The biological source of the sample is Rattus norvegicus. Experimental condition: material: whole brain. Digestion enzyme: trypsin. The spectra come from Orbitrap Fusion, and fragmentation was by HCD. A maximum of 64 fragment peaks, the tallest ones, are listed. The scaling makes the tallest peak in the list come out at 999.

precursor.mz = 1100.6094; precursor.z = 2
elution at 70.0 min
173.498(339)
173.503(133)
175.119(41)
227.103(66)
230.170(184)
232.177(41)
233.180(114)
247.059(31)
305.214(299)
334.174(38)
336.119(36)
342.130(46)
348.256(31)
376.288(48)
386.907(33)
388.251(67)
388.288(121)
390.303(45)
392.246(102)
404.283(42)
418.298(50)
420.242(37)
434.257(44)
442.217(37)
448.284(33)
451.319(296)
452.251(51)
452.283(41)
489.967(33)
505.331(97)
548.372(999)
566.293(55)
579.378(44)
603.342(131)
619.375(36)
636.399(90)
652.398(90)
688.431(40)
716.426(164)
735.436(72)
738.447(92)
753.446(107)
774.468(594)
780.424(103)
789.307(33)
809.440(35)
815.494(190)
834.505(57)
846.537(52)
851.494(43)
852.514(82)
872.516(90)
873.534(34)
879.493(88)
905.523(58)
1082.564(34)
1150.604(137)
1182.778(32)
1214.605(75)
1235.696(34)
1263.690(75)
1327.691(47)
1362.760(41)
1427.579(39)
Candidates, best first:
#1 [TMTpro]-M[Oxidation]NTLVGYDLVPEPK[TMTpro]: high
PTMs: a TMTpro tag on the N-terminus, oxidation on M1 and a TMTpro tag on K14
Chemical formula: C87[13C]14H164N18[15N]4O29S
Theoretical neutral mass: 2199.2106 Da
Matched intensity: 55%
Cleavages seen: 9 of 13
Source protein: Cytochrome c oxidase subunit 5A, mitochondrial (Cox5a, P11240)
Location: 70-83
Taxon: Rattus norvegicus
Order not shown by the fragments: T3-L4, G6-D8, P11-E12
Annotated peaks:
- y1, 451.32
- y2, 548.37
- y4, 774.47
- y5, 873.53
- b1, 452.25
- b2, 566.29
- b4, 780.42
- b5, 879.49
- b8, 1214.61
- b9, 1327.69
- b3-CH4SO, 603.34
- b4-CH4SO, 716.43
- b5-CH4SO, 815.49
- b6-CH4SO, 872.52
- b8-CH4SO, 1150.60
- b9-CH4SO, 1263.69
- b10-CH4SO, 1362.76
- a5, 851.49
- int(GYD), 336.12
- tag ion, 305.21